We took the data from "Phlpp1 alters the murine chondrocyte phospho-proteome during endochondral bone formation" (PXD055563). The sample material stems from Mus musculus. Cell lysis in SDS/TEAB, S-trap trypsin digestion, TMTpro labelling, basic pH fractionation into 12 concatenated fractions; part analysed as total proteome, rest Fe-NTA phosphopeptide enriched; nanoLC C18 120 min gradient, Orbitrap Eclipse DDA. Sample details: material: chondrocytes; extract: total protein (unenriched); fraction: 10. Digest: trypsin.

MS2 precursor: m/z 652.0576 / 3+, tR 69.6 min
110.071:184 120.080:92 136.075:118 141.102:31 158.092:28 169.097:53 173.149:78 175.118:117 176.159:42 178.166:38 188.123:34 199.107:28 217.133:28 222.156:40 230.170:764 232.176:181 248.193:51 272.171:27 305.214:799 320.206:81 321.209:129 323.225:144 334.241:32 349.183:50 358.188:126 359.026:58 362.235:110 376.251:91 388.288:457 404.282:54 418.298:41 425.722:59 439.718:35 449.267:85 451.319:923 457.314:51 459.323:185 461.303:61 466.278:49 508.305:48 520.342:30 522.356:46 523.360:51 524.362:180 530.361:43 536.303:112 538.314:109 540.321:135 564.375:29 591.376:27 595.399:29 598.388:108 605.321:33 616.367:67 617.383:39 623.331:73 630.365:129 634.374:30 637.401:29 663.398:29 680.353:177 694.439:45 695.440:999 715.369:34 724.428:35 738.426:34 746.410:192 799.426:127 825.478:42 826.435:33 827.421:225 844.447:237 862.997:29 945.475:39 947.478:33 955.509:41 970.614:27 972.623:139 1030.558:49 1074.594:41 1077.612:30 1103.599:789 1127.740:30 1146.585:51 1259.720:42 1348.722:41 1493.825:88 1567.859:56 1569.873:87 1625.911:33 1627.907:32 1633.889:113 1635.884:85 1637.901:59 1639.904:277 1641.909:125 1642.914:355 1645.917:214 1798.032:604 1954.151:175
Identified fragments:
| m/z | ion |
|---|---|
| 120.080 | imm. F |
| 305.214 | intact tag |
| 334.241 | a1 |
| 362.235 | b1 |
| 449.267 | b2 |
| 451.319 | y1 |
| 508.305 | a3 |
| 536.303 | b3 |
| 564.375 | y4^2 |
| 598.388 | y2 |
| 605.321 | b4-18 |
| 623.331 | b4 |
| 630.365 | b7^2 |
| 637.401 | internal GFK(+304.21) |
| 680.353 | b5 |
| 695.440 | y3 |
| 724.428 | internal SGFK(+304.21) |
| 799.426 | a6 |
| 827.421 | b6 |
| 1127.740 | y4 |
| 1259.720 | b7 |
| 1954.151 | p |
Assignment: (+304.21)-GSSSGFK(+304.21)PFK(+304.21), 0.99
Molecular formula: C72[13C]21H147N15[15N]6O23
Calculated monoisotopic mass: 1953.1505 Da
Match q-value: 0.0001
From protein: SAFB-like transcription modulator (Sltm, Q8CH25)
Residues: 1015-1024
Observed mass: 1953.151 Da
Residues whose order the peaks leave open: none